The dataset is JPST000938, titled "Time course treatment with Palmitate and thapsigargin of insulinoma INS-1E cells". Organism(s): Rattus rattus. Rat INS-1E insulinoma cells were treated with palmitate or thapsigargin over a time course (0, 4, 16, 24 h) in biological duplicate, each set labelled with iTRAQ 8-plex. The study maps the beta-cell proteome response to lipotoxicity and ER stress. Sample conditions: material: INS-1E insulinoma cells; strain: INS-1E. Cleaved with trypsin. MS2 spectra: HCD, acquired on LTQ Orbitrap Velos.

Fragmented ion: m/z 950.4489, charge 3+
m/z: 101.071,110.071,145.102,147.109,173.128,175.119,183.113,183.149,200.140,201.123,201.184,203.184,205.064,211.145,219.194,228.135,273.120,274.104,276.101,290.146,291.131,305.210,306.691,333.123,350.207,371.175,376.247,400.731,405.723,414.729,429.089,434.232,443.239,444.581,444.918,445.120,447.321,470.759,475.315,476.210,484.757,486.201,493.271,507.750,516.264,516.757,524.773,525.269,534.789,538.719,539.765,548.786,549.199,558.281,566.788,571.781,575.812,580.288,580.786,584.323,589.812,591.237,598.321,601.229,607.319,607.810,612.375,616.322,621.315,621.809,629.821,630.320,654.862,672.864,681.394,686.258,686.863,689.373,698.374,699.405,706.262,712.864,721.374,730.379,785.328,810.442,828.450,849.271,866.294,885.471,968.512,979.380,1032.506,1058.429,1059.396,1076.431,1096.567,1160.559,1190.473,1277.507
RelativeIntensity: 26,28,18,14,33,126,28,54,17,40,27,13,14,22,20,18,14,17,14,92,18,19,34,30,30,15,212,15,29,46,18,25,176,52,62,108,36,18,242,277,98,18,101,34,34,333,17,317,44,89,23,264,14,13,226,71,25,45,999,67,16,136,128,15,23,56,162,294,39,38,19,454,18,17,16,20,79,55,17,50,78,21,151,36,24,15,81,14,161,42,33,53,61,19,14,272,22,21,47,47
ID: [iTRAQ8plex]-AVHSEGM[Oxidation]QVLSLSNPLC[Carbamidomethyl]DDGEDR (0.99)
Modifications: an iTRAQ 8-plex tag on the N-terminus, oxidation on M7 and carbamidomethylation on C17; Elemental formula: C109[13C]7H189N34[15N]O44S2; Precursor error: -0.9 ppm; Bond coverage: 21 of 22; Order not shown by the fragments: G20-E21
Fragment ions: 580.786 -> b_8++, 630.320 -> b_9++, 516.757 -> b_7++, 476.210 -> y_4, 1076.431 -> y_9, 475.315 -> b_2, 376.247 -> b_1, 443.239 -> b_6++, 612.375 -> b_3, 866.294 -> y_7, 721.374 -> b_11-H2O++, 591.237 -> y_5, 175.119 -> y_1, 290.146 -> y_2, 538.719 -> y_9++, 828.450 -> b_5, 686.863 -> b_10++, 706.262 -> y_6, 571.781 -> b_8-H2O++, 1032.506 -> b_7, 183.149 -> int(PL-CO), 979.380 -> y_8, 699.405 -> b_4, 1190.473 -> y_10, 1277.507 -> y_11, 414.729 -> b_5++, 885.471 -> b_6, 201.123 -> int(LS), 621.315 -> b_9-H2O++, 621.809 -> b_9-NH3++, 447.321 -> a_2, 730.379 -> b_11++, 306.691 -> b_3++, 507.750 -> b_7-H2O++, 173.128 -> int(LS-CO), 968.512 -> b_7-CH4SO, 333.123 -> int(GM[Oxidation]Q), 350.207 -> b_4++, 405.723 -> b_5-H2O++, 110.071 -> H immonium, 183.113 -> int(LS-H2O), 101.071 -> Q immonium, 434.232 -> b_6-H2O++, 1096.567 -> b_8-CH4SO, 211.145 -> int(PL), 1160.559 -> b_8, 1058.429 -> y_9-H2O, 305.210 -> intact tag, 228.135 -> int(QV), 486.201 -> int(PLC[Carbamidomethyl]D), 274.104 -> int(SEG), 200.140 -> int(QV-CO), 681.394 -> b_4-H2O, 601.229 -> int(PLC[Carbamidomethyl]DD), 371.175 -> int(PLC[Carbamidomethyl]), 810.442 -> b_5-H2O, 849.271 -> y_7-NH3, 276.101 -> int(M[Oxidation]Q), 273.120 -> y_2-NH3, 205.064 -> int(GM[Oxidation]), 1059.396 -> y_9-NH3